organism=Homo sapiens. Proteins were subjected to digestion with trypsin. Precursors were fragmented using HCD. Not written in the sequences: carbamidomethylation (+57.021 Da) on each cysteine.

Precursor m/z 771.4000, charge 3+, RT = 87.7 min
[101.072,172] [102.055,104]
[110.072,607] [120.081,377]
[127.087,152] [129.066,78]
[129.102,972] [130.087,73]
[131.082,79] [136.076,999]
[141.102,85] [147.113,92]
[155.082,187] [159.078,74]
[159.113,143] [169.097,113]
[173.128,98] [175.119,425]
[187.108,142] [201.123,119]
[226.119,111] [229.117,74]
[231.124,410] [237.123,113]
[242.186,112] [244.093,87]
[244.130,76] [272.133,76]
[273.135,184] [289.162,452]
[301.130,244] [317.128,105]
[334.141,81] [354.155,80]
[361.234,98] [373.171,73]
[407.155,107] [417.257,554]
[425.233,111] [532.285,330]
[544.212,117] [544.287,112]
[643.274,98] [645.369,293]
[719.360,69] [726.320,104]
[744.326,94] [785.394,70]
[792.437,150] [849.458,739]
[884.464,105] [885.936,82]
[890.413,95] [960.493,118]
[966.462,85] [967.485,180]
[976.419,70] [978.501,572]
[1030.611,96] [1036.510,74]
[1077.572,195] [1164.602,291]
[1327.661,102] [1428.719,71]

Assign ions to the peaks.
* 175.119 = y1
* 289.162 = y2
* 417.257 = y3
* 532.285 = y4
* 645.369 = y5
* 792.437 = y6
* 849.458 = y7
* 425.233 = y7^2+
* 978.501 = y8
* 1077.572 = y9
* 1164.602 = y10
* 1327.661 = y11
* 1428.719 = y12
* 885.936 = y16^2+
* 242.186 = b2
* 785.394 = b7
* 884.464 = b8
* 272.133 = y2-NH3
* 960.493 = y8-H2O
* 361.234 = b3-H2O
* 101.072 = AG-CO internal
* 129.066 = AG internal
* 159.113 = SV-CO internal
* 169.097 = SV-H2O internal
* 173.128 = VT-CO internal
* 187.108 = SV internal
* 201.123 = VT internal
* 229.117 = VE internal
* 244.093 = AGD internal
* 244.130 = DK internal
* 273.135 = HY-CO internal
* 301.130 = HY internal
* 334.141 = EGF internal
* 373.171 = GDVT internal
* 407.155 = YAGD internal
* 102.055 = immonium E
* 110.072 = immonium H
* 120.081 = immonium F
* 136.076 = immonium Y

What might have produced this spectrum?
{"IKHYAGDVTYSVEGFIDKNR": 0.90}